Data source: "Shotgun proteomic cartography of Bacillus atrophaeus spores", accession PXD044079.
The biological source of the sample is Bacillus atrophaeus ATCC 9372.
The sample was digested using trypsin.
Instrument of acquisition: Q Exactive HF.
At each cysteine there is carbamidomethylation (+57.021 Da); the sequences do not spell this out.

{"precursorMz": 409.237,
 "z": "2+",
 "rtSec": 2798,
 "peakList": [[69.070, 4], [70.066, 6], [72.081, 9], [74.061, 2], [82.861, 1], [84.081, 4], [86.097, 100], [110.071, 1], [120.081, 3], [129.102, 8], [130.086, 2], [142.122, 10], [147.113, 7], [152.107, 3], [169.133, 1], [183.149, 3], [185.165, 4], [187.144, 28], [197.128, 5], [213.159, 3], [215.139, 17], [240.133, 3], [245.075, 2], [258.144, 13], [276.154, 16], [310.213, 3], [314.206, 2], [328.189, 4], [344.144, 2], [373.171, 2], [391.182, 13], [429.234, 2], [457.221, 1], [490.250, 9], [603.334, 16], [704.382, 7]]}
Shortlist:
  ITLVDEK (firm, 99%)
Mods: none | Elemental formula: C36H64N8O13 | Calculated monoisotopic mass: 816.4593 Da | Explained intensity: 88% | Bonds covered: 6 of 6 | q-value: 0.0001 | Taxon: Bacillus atrophaeus | Measured neutral mass: 816.459 Da
Explained peaks: 86.10 L/I immonium, 187.14 a2, 215.14 b2, 603.33 y5, 276.15 y2, 258.14 y2-H2O, 391.18 y3, 490.25 y4, 72.08 V immonium, 129.10 y1-H2O, 704.38 y6, 147.11 y1, 197.13 b2-H2O, 84.08 K-NH3 immonium, 328.19 internal-LVD, 185.17 internal-LV-CO, 213.16 internal-LV, 310.21 b3-H2O, 429.23 internal-TLVD, 130.09 y1-NH3, 245.08 internal-DE, 314.21 internal-TLV, 373.17 y3-H2O, 74.06 T immonium, 344.14 internal-VDE